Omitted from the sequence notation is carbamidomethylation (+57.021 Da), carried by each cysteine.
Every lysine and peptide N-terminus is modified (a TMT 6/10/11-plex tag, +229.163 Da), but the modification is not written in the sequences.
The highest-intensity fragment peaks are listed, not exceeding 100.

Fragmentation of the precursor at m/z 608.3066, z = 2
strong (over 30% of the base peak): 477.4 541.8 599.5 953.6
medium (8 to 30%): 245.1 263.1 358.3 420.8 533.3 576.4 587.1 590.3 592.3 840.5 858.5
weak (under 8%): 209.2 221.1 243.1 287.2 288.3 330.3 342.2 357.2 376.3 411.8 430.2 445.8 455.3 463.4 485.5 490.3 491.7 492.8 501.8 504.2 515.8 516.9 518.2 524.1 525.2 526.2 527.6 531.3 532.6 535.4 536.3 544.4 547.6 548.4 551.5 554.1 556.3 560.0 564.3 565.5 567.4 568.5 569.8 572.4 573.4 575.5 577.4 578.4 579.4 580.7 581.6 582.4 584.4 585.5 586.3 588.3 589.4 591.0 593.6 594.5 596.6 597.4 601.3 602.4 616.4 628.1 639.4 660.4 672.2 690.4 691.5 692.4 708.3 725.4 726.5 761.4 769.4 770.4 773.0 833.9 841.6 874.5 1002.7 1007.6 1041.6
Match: GAPPSSNIED [confident]
Formula: C48[13C]4H83N12[15N]O20
Precursor mass error: +0.4 ppm
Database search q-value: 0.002
Taxon: Homo sapiens
Neutral mass: 1214.599 Da
Peptide ends: one end was not made by the enzyme
Stretches of unproven order: G1-A2, P4-S5, E9-D10
Identified fragments: 245.1: y2-H2O+; 263.1: y2+; 330.3: a2+; 358.3: b2+; 376.3: y3+; 455.3: b3+; 490.3: y4+; 599.5: precursor-H2O++; 639.4: b5+; 726.5: b6+; 761.4: y7+; 840.5: b7+; 841.6: b7+ isotope; 858.5: y8+; 953.6: b8+

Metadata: This one is from Homo sapiens. Digestion: trypsin. Precursors were fragmented using CID; instrument: Orbitrap Fusion Lumos. Fragment m/z values are accurate only to about 0.5.